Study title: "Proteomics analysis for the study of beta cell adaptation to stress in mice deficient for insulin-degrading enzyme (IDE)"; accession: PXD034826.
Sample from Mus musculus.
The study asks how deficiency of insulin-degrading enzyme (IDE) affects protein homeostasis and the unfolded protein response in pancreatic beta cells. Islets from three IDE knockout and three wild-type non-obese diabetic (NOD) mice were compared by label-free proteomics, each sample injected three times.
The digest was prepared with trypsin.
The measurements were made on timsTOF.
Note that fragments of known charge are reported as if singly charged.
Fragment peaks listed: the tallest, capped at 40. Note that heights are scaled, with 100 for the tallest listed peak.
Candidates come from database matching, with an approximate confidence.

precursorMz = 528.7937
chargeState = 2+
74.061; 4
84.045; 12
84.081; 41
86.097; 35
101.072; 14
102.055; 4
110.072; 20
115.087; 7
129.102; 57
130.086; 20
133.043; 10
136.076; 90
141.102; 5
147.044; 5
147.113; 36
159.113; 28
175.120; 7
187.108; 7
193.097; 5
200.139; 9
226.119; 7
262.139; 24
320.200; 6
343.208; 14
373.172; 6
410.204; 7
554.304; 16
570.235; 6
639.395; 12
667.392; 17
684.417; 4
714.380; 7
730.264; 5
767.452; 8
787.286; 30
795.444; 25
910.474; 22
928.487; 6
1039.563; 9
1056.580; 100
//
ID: SVRPNLQDK
Certainty: high, 99%
Modified residues: none
Formula: C44H77N15O15
Calculated mass: 1055.5724 Da
Error: +0.5 ppm
Backbone bonds with an ion: 6 of 8
From protein: Sorbin and SH3 domain-containing protein 2 (Sorbs2, Q3UTJ2)
Residues: 72-80
Protein's organism: Mus musculus
Fragment annotation:
84.045: Q-NH3 immonium
84.081: K-NH3 immonium
86.097: L/I immonium
101.072: Q immonium
129.102: y(1)-H2O
130.086: y(1)-NH3
147.113: y(1)
159.113: a(2)
187.108: b(2)
262.139: y(2)
343.208: b(3)
373.172: y(3)-NH3
554.304: b(5)
639.395: a(6)
667.392: b(6)
714.380: y(6)
767.452: a(7)
795.444: b(7)
910.474: b(8)
1056.580: precursor